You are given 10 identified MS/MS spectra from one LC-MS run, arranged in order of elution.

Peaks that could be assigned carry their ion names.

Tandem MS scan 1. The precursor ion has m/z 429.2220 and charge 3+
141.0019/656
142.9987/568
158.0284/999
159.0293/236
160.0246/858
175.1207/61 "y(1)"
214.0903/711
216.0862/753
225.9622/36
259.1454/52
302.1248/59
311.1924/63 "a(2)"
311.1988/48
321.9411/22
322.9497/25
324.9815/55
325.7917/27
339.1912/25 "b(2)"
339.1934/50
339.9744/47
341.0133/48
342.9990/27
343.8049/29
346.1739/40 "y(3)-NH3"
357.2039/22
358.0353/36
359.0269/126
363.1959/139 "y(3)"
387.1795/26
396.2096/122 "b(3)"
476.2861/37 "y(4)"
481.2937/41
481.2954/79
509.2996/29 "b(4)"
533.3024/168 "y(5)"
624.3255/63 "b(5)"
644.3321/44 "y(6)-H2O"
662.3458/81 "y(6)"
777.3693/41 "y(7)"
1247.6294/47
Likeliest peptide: (+144.10)-GHGLDEGISTR
Match confidence: strong, 90%
Not ruled out: none

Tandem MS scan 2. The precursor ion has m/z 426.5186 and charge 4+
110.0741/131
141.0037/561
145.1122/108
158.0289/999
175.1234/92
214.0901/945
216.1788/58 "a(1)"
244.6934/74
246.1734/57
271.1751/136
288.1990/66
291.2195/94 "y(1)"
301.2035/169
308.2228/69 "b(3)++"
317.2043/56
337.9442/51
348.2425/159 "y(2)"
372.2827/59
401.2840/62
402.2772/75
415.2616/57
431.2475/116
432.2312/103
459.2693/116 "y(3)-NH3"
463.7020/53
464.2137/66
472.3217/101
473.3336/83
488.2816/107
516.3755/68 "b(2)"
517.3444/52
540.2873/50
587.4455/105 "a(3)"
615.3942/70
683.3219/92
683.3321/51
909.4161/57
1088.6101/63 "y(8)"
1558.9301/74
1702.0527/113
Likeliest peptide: (+144.10)-VK(+144.10)VLEVDRQGK(+144.10)
Match confidence: strong, 90%
Not ruled out: none

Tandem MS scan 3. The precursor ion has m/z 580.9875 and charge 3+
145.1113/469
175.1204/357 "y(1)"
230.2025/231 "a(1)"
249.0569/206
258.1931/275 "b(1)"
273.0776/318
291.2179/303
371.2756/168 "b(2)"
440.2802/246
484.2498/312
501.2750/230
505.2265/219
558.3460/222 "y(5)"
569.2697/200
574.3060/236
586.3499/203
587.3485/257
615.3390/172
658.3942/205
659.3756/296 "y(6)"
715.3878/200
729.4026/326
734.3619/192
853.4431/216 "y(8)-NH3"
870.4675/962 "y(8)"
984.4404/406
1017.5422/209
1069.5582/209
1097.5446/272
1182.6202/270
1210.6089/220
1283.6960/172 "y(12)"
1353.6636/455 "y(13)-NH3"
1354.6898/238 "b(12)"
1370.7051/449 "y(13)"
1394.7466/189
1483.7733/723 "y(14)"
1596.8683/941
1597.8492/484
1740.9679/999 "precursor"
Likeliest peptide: (+144.10)-LISGAERPNTGNIVR
Match confidence: very strong, 99%
Not ruled out: none

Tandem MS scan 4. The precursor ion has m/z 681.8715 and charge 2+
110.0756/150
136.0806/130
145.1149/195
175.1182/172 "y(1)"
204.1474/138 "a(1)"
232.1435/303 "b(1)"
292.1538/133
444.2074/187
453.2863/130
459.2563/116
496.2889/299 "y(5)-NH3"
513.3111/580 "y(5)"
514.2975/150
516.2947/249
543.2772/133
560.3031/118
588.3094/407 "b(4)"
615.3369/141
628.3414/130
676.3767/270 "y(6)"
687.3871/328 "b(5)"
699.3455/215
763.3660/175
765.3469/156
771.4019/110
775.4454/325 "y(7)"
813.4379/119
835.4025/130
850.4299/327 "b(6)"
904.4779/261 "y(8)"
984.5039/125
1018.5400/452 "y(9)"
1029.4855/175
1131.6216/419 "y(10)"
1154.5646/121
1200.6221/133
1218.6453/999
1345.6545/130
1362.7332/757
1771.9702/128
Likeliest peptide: (+144.10)-SLNEVYPIGAR
Match confidence: very strong, 99%
Not ruled out: none

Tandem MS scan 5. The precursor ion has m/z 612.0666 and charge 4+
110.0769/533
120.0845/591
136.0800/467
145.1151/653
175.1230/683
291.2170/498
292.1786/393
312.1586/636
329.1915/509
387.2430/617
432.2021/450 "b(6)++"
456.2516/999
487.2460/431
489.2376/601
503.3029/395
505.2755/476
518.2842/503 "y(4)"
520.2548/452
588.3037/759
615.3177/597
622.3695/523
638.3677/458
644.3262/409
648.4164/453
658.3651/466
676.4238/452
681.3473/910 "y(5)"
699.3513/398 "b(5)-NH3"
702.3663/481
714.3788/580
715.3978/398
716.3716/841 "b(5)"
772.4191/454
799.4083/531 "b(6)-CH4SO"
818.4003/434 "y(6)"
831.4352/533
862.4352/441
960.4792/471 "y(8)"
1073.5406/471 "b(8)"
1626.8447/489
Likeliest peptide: (+144.10)-TRQGEM(+15.99)PLVEALAAHYEITR
Match confidence: strong, 90%
Not ruled out: none

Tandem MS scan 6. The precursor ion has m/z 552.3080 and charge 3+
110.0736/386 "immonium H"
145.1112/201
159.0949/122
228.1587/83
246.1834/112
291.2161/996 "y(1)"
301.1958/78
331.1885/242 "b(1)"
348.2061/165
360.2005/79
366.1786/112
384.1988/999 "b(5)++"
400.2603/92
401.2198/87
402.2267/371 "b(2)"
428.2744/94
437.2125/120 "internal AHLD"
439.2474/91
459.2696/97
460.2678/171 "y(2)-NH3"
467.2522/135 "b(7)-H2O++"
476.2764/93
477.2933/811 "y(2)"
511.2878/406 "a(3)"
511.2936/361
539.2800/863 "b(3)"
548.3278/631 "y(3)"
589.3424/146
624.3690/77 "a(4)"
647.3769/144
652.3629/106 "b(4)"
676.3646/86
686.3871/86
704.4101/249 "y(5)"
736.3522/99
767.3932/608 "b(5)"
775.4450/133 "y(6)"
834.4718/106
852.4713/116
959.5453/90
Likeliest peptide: (+144.10)-WAHLDIAGVAWK(+144.10)
Match confidence: very strong, 99%
Not ruled out: none

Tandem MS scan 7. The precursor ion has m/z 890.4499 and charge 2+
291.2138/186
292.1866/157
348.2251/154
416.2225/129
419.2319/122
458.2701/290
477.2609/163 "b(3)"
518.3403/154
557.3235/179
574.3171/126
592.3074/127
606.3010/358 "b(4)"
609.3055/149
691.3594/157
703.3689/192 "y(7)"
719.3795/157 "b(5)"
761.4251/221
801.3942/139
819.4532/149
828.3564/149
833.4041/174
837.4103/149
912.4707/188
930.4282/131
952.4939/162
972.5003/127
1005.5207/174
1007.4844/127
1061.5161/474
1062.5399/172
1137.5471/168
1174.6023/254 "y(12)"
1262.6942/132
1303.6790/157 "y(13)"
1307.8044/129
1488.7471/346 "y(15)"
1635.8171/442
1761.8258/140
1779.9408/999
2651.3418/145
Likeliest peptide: (+144.10)-FGQEIGGIMELGATGR
Match confidence: strong, 90%
Not ruled out: none

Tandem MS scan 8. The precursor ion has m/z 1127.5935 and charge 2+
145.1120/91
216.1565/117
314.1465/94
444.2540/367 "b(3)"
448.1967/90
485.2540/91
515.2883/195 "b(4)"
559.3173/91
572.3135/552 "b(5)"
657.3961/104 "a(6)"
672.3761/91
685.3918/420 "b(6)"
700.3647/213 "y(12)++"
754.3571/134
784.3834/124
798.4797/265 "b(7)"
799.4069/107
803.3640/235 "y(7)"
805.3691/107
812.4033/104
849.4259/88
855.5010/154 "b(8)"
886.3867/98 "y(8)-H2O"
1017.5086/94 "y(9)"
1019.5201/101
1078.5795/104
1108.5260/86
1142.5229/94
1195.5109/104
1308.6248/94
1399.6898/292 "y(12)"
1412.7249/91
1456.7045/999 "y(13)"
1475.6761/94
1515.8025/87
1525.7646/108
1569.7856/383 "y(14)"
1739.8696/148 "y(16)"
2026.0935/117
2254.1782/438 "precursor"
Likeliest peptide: (+144.10)-ALDAGIIGPVWLTPEEMAAR
Match confidence: strong, 90%
Not ruled out: none

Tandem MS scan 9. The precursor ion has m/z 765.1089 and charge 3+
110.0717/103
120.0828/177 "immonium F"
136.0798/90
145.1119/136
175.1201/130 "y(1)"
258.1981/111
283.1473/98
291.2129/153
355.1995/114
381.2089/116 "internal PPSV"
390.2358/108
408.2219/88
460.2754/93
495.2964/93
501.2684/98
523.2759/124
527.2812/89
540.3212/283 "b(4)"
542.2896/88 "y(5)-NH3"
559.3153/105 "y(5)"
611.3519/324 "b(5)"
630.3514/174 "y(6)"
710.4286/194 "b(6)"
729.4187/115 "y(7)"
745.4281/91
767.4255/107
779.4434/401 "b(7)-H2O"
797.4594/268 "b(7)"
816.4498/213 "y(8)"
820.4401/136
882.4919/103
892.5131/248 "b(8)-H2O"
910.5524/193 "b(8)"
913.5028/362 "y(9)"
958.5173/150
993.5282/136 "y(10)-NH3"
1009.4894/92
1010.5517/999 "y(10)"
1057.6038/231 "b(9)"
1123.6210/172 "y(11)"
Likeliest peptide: (+144.10)-LPGQAVSIFILPPSVAALAER
Match confidence: very strong, 99%
Not ruled out: none

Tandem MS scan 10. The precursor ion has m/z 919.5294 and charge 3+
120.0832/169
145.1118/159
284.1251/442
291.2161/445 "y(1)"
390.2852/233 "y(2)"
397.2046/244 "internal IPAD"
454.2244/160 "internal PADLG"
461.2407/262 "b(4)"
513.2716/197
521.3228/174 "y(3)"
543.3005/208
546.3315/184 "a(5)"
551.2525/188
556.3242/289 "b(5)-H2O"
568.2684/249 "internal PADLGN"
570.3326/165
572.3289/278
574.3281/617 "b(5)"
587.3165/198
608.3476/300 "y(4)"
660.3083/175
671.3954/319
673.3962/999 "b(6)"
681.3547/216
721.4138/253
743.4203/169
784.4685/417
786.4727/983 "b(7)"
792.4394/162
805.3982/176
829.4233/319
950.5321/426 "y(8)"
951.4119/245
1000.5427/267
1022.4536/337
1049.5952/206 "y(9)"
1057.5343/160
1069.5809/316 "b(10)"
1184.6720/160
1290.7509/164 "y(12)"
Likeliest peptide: (+144.10)-AGTSLVIPADLGNIGALVGTALSMVK(+144.10)
Match confidence: strong, 90%
Not ruled out: none

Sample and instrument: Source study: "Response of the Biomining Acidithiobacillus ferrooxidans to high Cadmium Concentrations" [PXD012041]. The sample originates from Acidithiobacillus ferrooxidans ATCC 53993. Sample conditions: strain: ATCC 53993; material: cells; itraq mix: control (114), adapted to 100 mM CdSO4 (115), 60 min shock in 75 mM CdSO4 (116). Peptides were generated by digestion with trypsin. Instrument used: TripleTOF 5600.